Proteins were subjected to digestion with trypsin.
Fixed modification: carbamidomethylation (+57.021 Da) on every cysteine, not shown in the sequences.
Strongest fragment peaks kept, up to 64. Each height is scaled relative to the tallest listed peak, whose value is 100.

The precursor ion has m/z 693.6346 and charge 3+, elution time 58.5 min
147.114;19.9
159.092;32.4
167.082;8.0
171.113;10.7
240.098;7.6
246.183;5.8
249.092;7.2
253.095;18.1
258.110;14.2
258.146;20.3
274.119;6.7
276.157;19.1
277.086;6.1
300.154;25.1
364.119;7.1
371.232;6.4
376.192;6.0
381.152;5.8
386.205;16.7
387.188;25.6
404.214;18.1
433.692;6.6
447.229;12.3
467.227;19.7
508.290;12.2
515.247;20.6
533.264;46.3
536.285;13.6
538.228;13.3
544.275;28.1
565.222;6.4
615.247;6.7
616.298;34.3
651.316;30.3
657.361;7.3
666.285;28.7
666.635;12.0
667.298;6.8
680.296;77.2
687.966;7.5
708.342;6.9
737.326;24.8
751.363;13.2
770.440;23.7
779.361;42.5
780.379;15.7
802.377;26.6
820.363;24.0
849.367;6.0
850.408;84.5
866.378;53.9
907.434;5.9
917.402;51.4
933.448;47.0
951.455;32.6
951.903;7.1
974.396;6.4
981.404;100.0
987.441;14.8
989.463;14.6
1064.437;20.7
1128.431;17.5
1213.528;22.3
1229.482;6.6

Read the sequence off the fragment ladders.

Precursor m/z 693.6346 at 3+ works out to 2077.882 Da neutral mass.

y ions in order from the C-terminus, measured from water plus a proton (19.018):
y1 147.114: +128.096 = K
y2 276.157: +129.043 = E
y3 404.214: +128.057 = Q
y4 533.264: +129.050 = E
y5 680.296: +147.032 = M(+15.99)
y6 866.378: +186.082 = W
y7 981.404: +115.026 = D
y8 1128.431: +147.027 = M(+15.99)
y9 1229.482: +101.051 = T
What is left from the last y ion to MH+: 849.41 = a gap that this step does not resolve

From a start of one proton (1.007), the b ions read from the N-terminal end:
b2 171.113: +170.106 = a mass that would fit A + V, or G + L/I
b3 300.154: +129.041 = E
b5 536.285: +236.131 = a mass that would fit H + V
b6 651.316: +115.031 = D
b7 708.342: +57.026 = G
b8 779.361: +71.019 = A
b9 850.408: +71.047 = A
b10 951.455: +101.047 = T
b12 1213.528: +262.073 = a mass that would fit D + M(+15.99), or M + M

From these steps alone: {170.106}E{236.131}DGAATM[Oxidation]DWM[Oxidation]EQEK.

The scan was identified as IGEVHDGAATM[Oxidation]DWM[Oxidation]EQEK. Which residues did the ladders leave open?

IG weighs 170.106, for the gap of 170.106.
VH weighs 236.127, for the gap of 236.131.
Its calculated mass is 2077.872 Da, and the precursor gives 2077.882.

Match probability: 99%
Marked peaks:
147.11,y1
159.09,Imm-W
171.11,b2
240.10,int. EQ-H2O
249.09,int. TM[Oxidation]
253.10,int. HD
258.11,int. EQ
258.15,y2-H2O
276.16,y2
277.09,int. M[Oxidation]E
300.15,b3
364.12,int. TM[Oxidation]D
381.15,int. HDGA
386.21,y3-H2O
387.19,y3-NH3
404.21,y3
433.69,y6^2
467.23,b10-H2O^2
508.29,a5
515.25,y4-H2O
533.26,y4
536.29,b5
615.25,y9^2
616.30,y5-CH4SO
651.32,b6
680.30,y5
687.97,prec-NH3^3
708.34,b7
779.36,b8
802.38,y6-CH4SO
850.41,b9
866.38,y6
917.40,y7-CH4SO
933.45,b10-H2O
951.46,b10
974.40,y17-H2O^2
981.40,y7
1064.44,y8-CH4SO
1128.43,y8
1213.53,b12
1229.48,y9